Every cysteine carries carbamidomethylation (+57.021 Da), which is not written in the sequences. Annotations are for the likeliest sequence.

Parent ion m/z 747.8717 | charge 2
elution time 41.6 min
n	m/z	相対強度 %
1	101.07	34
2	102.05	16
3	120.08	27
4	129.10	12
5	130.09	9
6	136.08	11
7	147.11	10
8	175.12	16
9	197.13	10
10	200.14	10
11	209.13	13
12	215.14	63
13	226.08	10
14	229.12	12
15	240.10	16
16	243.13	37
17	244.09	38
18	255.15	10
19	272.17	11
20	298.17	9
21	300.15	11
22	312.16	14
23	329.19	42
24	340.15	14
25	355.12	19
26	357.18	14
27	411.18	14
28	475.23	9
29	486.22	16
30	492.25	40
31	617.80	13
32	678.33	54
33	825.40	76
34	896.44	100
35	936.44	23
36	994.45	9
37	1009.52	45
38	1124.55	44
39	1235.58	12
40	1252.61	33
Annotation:
y1 +R	175.12
y2 +P	272.17
y3 +G	329.19
y4 +Y	492.25
y5 +W	678.33
y6 +F	825.40
y7 +A	896.44
y8 +L	1009.52
y9 +D	1124.55
y10 +Q	1252.61
b2 +LE	243.13
b4 +QD	486.22
y2-NH3	255.15
y3-NH3	312.16
y4-NH3	475.23
y10-NH3	1235.58
y10-H2O++	617.80
a2	215.14
DL internal	229.12
QD internal	244.09
DLA internal	300.15
QDL internal	357.18
Q immonium	101.07
E immonium	102.05
F immonium	120.08
Y immonium	136.08
Peptide candidates:
* LEQDLAFWYGPR, 0.99
Modifications: none; Formula: C71H99N17O19; Calculated monoisotopic mass: 1493.7303 Da; Precursor mass error: -1.0 ppm; Matched intensity: 82%; Bond coverage: 10 of 11; Protein match: Heme oxygenase 1 (HMOX1, P09601); Protein positions: 89-100; Taxon: Homo sapiens; Order not shown by the fragments: L1-E2

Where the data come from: Organism: Homo sapiens. Sample conditions: run type: fraction series; strain: MHCC97H; material: cells; health: hepatocellular carcinoma; method: Q Exactive, data-dependent LC-MS/MS. Fragmentation method: HCD.